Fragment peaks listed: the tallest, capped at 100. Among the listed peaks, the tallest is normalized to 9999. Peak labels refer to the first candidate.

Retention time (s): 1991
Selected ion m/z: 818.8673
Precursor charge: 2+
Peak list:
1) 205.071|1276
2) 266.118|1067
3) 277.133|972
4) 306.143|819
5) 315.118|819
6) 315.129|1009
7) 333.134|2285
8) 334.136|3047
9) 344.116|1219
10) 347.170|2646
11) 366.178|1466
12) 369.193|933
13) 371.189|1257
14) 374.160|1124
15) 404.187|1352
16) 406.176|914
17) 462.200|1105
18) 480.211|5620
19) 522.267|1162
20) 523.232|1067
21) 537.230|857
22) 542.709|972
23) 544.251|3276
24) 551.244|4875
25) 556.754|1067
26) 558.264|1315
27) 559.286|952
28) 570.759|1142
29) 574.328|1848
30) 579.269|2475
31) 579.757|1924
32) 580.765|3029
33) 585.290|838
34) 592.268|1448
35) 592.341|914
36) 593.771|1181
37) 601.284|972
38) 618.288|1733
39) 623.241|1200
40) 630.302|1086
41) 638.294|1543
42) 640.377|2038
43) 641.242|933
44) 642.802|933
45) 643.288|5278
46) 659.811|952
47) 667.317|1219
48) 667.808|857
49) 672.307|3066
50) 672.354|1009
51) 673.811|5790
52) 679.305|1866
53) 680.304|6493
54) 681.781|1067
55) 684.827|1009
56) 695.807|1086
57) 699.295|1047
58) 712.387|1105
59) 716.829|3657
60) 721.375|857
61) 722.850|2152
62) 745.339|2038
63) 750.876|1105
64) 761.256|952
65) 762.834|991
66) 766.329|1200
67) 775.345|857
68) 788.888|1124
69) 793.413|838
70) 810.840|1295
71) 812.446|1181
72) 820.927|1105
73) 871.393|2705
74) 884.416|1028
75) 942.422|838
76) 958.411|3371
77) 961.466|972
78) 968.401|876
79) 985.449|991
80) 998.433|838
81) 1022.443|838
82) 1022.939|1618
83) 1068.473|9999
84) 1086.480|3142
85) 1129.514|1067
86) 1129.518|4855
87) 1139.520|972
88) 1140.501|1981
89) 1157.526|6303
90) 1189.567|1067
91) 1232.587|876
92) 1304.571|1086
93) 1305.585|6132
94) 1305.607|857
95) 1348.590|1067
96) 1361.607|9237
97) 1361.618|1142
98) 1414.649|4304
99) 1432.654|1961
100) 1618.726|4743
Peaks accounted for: 333.134 -> y4+, 480.211 -> y5+ +F, 551.244 -> y6+ +A, 679.305 -> y7+ +Q, 766.329 -> y8+ +S, 366.178 -> b3+ +DLH, 522.267 -> b5+ +VG, 871.393 -> b8+ +ADY, 958.411 -> b9+ +S, 1086.480 -> b10+ +Q, 1157.526 -> b11+ +A, 579.269 -> b11++, 1304.571 -> b12+ +F, 1361.607 -> b13+ +G, 1432.654 -> b14+ +A, 716.829 -> b14++, 745.339 -> b15++ +G, 315.129 -> y4-H2O+, 462.200 -> y5-H2O+, 695.807 -> y14-H2O++, 1068.473 -> b10-H2O+, 1139.520 -> b11-H2O+, 1140.501 -> b11-NH3+, 570.759 -> b11-NH3++, 672.307 -> b13-H2O++, 1414.649 -> b14-H2O+, 347.170 -> int(QAF)
Possible sequences:
1. DLHVGADYSQAFGAGE | confident, 99%
Modifications: none; Precursor error: +2.2 ppm; Matched intensity: 42%; Source protein: Signal peptide peptidase A (sppA, A0A0H3C8B4); Location: 431-446; Species: Caulobacter vibrioides; Specificity: one end was not made by the enzyme; Order not fixed by the main ion series: D1-H3, V4-G5, A6-Y8

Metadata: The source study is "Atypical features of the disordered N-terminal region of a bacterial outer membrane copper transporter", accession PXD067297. Sampled organism(s): Caulobacter vibrioides NA1000. Proteins were subjected to digestion with trypsin. Measured on timsTOF Pro.